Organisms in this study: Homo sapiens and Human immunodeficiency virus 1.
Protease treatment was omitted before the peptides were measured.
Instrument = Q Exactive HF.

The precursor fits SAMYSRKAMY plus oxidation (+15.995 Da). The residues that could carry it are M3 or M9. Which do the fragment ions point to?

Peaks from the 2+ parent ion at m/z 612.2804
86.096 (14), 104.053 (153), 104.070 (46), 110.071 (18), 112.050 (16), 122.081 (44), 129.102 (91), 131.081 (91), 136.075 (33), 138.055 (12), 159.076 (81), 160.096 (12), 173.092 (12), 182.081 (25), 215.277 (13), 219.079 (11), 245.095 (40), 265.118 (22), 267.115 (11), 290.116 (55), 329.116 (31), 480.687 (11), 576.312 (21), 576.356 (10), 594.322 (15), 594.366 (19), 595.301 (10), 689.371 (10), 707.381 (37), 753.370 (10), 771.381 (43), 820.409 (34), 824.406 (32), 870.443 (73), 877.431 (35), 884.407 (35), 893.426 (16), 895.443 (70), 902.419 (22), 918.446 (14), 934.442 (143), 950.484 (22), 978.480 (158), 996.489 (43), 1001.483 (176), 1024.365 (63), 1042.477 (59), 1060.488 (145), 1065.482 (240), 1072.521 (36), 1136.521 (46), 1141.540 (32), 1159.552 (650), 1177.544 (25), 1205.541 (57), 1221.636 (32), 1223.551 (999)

Position of the modification: M9. Written out: SAMYSRKAM[Oxidation]Y. Take b3+ at 290.116, b8+ at 895.443 and y7+ at 934.442: this evidence fits M9 and not M3.

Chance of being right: 99%
Ions assigned: 104.053 [immonium M], 131.081 [a2+], 136.075 [immonium Y], 159.076 [b2+], 182.081 [y1+], 265.118 [y2-CH4SO+], 290.116 [b3+], 329.116 [y2+], 707.381 [y6-CH4SO+], 753.370 [y6-H2O+], 771.381 [y6+], 824.406 [b7+], 870.443 [y7-CH4SO+], 877.431 [b8-H2O+], 895.443 [b8+], 934.442 [y7+], 978.480 [b9-CH4SO+], 1001.483 [y8-CH4SO+], 1042.477 [b9+], 1065.482 [y8+], 1072.521 [y9-CH4SO+], 1136.521 [y9+], 1223.551 [precursor+]